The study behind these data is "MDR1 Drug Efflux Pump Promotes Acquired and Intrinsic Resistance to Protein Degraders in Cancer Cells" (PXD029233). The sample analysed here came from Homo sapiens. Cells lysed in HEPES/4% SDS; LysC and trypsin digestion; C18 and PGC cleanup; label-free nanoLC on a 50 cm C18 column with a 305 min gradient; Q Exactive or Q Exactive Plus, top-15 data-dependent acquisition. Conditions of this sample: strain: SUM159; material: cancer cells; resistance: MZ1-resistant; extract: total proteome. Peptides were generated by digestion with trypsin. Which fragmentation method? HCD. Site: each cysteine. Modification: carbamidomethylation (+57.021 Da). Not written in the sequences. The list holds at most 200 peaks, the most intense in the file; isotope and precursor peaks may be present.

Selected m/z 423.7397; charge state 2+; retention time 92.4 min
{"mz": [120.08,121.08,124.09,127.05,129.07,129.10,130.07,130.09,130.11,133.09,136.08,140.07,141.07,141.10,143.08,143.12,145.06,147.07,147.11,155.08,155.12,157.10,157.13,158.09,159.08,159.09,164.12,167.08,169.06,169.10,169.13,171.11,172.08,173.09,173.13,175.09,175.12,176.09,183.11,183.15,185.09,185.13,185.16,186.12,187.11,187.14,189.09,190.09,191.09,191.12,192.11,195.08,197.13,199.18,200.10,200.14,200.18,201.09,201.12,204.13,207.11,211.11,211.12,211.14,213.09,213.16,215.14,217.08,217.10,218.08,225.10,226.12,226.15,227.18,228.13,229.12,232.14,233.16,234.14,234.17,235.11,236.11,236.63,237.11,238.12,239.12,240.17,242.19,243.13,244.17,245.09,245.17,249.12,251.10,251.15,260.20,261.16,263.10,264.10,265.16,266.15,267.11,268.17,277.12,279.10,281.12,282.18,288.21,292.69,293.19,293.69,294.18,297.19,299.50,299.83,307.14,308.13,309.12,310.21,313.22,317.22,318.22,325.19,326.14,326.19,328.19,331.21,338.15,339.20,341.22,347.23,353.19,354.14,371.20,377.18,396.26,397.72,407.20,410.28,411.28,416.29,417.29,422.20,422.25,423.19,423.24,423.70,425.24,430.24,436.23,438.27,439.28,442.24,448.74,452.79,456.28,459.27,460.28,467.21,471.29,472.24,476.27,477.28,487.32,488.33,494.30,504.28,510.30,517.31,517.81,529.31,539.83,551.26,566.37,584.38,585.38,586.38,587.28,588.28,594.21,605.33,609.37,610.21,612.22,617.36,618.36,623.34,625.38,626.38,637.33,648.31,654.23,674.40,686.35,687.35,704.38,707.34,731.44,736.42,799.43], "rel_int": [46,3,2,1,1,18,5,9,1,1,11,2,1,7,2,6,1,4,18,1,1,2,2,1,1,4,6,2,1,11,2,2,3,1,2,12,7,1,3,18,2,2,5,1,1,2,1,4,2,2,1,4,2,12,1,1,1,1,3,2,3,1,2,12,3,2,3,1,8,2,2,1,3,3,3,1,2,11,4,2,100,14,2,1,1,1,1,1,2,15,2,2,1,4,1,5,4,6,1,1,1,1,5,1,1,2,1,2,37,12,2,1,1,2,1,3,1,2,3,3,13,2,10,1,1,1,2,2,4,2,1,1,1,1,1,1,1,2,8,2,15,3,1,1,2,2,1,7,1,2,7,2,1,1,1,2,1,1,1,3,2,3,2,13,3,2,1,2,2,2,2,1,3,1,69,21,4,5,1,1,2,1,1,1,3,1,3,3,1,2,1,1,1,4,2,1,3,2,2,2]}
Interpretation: DFPAVGLK
Estimated probability: 0.99
Calculated monoisotopic mass: 845.4647 Da
Explained intensity: 57%
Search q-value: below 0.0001
Protein: Glycoprotein-N-acetylgalactosamine 3-beta-galactosyltransferase 1 (C1GALT1, Q9NS00)
Protein positions: 128-135
Organism: Homo sapiens
Neutral mass: 845.465 Da
Residues whose order the peaks leave open: none
Peak identities: y1 (147.11), y2 (260.20), y3 (317.22), y4 (416.29), y5 (487.32), y5^2 (244.17), y6 (584.38), y6^2 (292.69), y7 (731.44), b2 (263.10), b6 (587.28), y1-18 (129.10), y1-17 (130.09), y2-18 (242.19), b2-18 (245.09), a2 (235.11), int. PA-28 (141.10), int. AV-28 (143.12), int. VG (157.10), int. PA (169.10), int. AV (171.11), int. AVG (228.13), int. PAV (268.17), int. PAVG (325.19), int. AVGL (341.22), int. PAVGL (438.27), immonium F (120.08), immonium F+i (121.08), y1-18+i (130.11), a2+i (236.11), a2+2i (237.11), y6^2+i (293.19), y6^2+2i (293.69), y3+i (318.22), int. PAVG+i (326.19), y4+i (417.29), int. PAVGL+i (439.28), y5+i (488.33), y6+i (585.38), y6+2i (586.38), b6+i (588.28)